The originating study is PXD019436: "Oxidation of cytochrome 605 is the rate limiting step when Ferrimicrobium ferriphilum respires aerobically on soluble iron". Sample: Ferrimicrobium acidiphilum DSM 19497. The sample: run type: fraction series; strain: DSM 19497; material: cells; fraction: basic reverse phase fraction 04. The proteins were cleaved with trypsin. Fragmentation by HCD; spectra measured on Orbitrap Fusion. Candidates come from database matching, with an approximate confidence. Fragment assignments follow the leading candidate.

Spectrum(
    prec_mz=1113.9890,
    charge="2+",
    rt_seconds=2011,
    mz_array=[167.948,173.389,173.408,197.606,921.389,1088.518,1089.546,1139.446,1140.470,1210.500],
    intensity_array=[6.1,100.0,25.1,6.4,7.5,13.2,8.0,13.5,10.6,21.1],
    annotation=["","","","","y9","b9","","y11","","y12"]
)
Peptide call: FQELEEQLAAM(+15.99)EAEGAKDSD (60%)
Measured neutral mass: 2225.963 Da